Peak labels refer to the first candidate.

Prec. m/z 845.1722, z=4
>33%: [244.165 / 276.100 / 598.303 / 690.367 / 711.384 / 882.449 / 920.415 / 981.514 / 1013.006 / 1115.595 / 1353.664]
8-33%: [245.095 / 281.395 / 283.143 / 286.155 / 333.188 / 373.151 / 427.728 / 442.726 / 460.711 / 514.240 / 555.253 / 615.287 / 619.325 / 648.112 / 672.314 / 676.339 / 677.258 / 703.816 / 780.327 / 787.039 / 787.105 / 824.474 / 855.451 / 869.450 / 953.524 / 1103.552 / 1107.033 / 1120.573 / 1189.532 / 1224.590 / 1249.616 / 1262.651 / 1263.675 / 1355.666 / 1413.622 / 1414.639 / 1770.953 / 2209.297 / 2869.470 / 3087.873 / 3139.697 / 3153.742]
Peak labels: {"y3": 333.19, "internal-WGE": 373.15, "b4": 514.24, "internal-PGTNGQ": 555.25, "y5": 598.30, "b5": 615.29, "b6": 672.31, "y6": 711.38, "y7": 824.47, "b8": 882.45, "a9": 953.52, "b9": 981.51, "y18++": 1013.01, "y9": 1115.60, "y10": 1262.65, "b12": 1353.66}
Proposed peptide: VNYHTGPIVWGEPGTNGQHAFYQLIHQGTR
Confidence: 0.90
Modified residues: none
Chemical formula: C153H221N45O43
Error: +3.2 ppm
Explained intensity: 42%
Bonds covered: 12 of 29
Measured neutral mass: 3376.660 Da
Stretches of unproven order: V1-H4, P7-I8, W10-E12, P13-A20, Y22-Q23, H26-Q27, G28-R30

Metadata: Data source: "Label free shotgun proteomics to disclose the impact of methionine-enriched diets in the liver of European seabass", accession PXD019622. Taxonomy: Dicentrarchus labrax. Conditions of this sample: material: liver; time: 85 days of feeding. The proteins had been digested by trypsin. Mass spectrometer used: Q Exactive.